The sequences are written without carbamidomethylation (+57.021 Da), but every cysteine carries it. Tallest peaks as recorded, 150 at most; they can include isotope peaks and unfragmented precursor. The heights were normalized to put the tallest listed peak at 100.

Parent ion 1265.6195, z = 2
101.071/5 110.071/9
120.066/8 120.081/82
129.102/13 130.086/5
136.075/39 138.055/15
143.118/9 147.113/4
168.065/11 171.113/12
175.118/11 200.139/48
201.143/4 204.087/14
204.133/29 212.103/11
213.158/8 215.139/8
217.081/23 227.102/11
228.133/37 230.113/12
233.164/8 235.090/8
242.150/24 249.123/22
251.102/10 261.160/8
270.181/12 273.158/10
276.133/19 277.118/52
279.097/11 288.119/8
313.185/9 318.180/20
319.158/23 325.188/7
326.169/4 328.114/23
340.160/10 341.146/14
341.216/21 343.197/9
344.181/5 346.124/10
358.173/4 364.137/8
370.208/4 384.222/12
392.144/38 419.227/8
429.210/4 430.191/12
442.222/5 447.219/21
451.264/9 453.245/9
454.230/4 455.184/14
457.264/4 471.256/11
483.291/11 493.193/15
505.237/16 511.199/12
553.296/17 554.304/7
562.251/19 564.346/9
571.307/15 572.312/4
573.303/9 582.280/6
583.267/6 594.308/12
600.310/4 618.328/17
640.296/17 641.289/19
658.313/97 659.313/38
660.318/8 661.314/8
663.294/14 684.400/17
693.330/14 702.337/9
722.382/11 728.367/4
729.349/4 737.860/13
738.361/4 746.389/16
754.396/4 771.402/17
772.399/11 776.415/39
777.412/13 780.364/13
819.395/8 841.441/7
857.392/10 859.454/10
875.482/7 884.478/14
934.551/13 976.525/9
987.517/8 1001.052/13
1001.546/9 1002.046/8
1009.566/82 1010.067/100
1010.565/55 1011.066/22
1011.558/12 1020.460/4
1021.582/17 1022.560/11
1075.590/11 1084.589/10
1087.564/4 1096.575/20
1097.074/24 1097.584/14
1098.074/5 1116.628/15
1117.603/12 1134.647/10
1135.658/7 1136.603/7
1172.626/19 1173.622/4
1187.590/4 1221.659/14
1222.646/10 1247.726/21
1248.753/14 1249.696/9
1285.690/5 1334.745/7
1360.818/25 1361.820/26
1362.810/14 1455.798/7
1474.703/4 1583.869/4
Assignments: 120.066: y(1), 235.090: y(2), 364.137: y(3), 511.199: y(4), 780.364: y(7), 276.133: b(2), 505.237: b(5), 618.328: b(6), 746.389: b(8), 859.454: b(9), 987.517: b(10), 1187.590: b(12), 1474.703: b(15), 217.081: y(2)-H2O, 346.124: y(3)-H2O, 493.193: y(4)-H2O, 663.294: y(6)-H2O, 600.310: b(6)-H2O, 658.313: b(7)-NH3, 728.367: b(8)-H2O, 729.349: b(8)-NH3, 841.441: b(9)-H2O, 212.103: int SAA-H2O, 230.113: int SAA, 242.150: int AIG, 270.181: int LVG, 288.119: int EAS, 313.185: int ALQ, 318.180: int GLF, 343.197: int SAAI, 358.173: int QSAA, 370.208: int GALQ, 392.144: int FED, 447.219: int GLFE, 101.071: immonium Q, 120.081: immonium F, 136.075: immonium Y, 659.313: b(7)-NH3 isotope, 660.318: b(7)-NH3 2nd isotope
Assignment: FQSAAIGALQEASEAYLVGLFEDT
How sure: 0.90
Mods: none; Molecular formula: C114H172N26O39; Theoretical neutral mass: 2529.2275 Da; Precursor error: -1.2 ppm; Matched intensity: 29%; Bond coverage: 13 of 23; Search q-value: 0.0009; Protein: Histone H3.3 (H3-3A, P84243); Location: 85-108; Neutral mass: 2529.224 Da; Termini: one end was not made by the enzyme; Residues the ladder does not order: F1-Q2, S3-A5, G7-A8, E11-A12, S13-A15, Y16-L17, V18-L20

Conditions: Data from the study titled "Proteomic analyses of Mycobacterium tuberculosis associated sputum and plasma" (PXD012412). Organisms in this study: Mycobacterium tuberculosis and Homo sapiens. Recorded for this sample: extract: FASP tryptic digest. Proteins were subjected to digestion with trypsin. The instrument was Q Exactive, and the fragmentation method was HCD.